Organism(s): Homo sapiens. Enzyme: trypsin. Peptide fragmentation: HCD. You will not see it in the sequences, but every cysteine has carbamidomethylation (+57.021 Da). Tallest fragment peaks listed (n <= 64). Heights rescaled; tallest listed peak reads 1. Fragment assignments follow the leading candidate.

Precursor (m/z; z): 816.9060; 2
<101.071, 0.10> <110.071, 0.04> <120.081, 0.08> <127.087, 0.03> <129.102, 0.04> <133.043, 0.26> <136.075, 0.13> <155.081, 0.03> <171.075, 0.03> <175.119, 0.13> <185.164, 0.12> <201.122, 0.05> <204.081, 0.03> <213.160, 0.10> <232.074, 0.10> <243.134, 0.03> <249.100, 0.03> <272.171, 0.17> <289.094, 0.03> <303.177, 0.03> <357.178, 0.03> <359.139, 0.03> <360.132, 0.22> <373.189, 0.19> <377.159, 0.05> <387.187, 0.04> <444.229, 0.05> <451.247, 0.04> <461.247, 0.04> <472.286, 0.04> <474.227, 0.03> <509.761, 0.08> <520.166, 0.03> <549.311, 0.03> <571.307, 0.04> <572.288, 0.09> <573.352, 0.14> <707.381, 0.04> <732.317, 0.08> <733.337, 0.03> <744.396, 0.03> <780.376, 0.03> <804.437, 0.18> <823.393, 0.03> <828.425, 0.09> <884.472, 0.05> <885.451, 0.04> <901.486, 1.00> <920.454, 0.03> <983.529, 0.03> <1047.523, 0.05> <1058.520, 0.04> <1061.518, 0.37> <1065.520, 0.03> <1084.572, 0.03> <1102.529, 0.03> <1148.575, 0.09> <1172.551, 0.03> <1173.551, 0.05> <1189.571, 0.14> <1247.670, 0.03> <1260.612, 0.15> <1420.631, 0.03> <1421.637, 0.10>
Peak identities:
ion	m/z
y1 +R	175.119
y2 +Q	303.177
y4 +FV	549.311
y6 +GT	707.381
y7 +P	804.437
y8 +P	901.486
y8 2+	451.247
y9 +C	1061.518
y10 +Q	1189.571
y11 +A	1260.612
y12 +C	1420.631
b2 +LV	213.160
b3 +C	373.189
b4 +A	444.229
b5 +Q	572.288
b6 +C	732.317
y10-NH3	1172.551
a2	185.164
int(PG-CO)	127.087
int(PG)	155.081
int(CA-CO)	204.081
int(CA)	232.074
int(QC)	289.094
int(CAQ)	360.132
int(CAQC)	520.166
imm(Q)	101.071
imm(F)	120.081
imm(C(cam))	133.043
y10-NH3 M+1	1173.551
Putative peptide: LVCAQCPPGTFVQR
Confidence: secure
Other candidates: none in contention
Modifications: only the fixed ones
Error: +3.8 ppm
Share of listed intensity explained: 68%
Protein: Tumor necrosis factor receptor superfamily member 6B (TNFRSF6B, O95407)
Protein's organism: Homo sapiens
Precursor neutral mass: 1631.797 Da